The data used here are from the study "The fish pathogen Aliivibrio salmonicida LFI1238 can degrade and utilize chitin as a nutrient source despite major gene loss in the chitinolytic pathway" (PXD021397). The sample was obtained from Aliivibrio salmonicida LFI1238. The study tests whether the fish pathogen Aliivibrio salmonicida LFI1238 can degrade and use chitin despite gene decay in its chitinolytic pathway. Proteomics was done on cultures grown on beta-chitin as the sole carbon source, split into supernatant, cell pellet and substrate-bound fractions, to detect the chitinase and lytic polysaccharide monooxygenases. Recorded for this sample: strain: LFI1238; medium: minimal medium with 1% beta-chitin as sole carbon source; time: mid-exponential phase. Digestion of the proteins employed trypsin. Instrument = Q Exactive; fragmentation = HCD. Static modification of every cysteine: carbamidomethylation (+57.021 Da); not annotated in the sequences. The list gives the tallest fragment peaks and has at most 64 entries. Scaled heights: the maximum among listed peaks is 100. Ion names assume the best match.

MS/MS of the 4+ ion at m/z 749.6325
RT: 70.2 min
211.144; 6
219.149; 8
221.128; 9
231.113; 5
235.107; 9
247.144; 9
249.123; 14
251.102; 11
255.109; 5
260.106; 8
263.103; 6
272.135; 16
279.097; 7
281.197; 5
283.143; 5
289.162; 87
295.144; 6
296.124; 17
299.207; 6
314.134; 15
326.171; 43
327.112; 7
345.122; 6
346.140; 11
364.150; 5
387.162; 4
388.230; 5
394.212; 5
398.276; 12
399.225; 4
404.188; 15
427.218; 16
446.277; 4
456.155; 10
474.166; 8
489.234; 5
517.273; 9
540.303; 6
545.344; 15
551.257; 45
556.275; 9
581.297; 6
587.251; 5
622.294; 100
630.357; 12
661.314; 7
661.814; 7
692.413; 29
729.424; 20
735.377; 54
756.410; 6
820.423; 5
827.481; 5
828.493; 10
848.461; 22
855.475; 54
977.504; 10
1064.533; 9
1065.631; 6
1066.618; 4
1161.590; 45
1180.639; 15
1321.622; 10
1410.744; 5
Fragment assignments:
289.16 → y2+ +NR
404.19 → y3+ +D
551.26 → y4+ +F
622.29 → y5+ +A
735.38 → y6+ +I
848.46 → y7+ +L
977.50 → y8+ +E
1064.53 → y9+ +S
1161.59 → y10+ +P
581.30 → y10++
1321.62 → y11+ +C
661.31 → y11++
299.21 → b3+ +KAV
398.28 → b4+ +V
545.34 → b5+ +F
692.41 → b6+ +F
855.48 → b7+ +Y
1180.64 → b10+ +PLD
272.14 → y2-NH3+
387.16 → y3-NH3+
281.20 → b3-H2O+
1410.74 → b12-H2O+
827.48 → a7+
211.14 → internal PL
219.15 → internal VF-CO
221.13 → internal FT-CO
231.11 → internal FT-H2O
235.11 → internal DF-CO
247.14 → internal VF
249.12 → internal FT
260.11 → internal VC
263.10 → internal DF
295.14 → internal FF
296.12 → internal PSE-H2O
314.13 → internal PSE
326.17 → internal PLD
327.11 → internal CPS-H2O
345.12 → internal CPS
346.14 → internal DFT-H2O
364.15 → internal DFT
394.21 → internal VFF
427.22 → internal PSEL
474.17 → internal CPSE
489.23 → internal YPLD
540.30 → internal PSELI
661.81 → y11++ 13C
Top hit: KAVVFFYPLDFTFVCPSELIAFDNR
Assignment confidence: almost certain
Mods: only the fixed ones | Formula: C144H207N31O37S | Monoisotopic mass: 2994.4990 Da | Precursor mass error: +0.6 ppm | Explained intensity: 85% | Backbone bonds with an ion: 16 of 24 | Organism: Aliivibrio salmonicida | Order taken from the database: K1-V3, P8-D10, F11-V14, N24-R25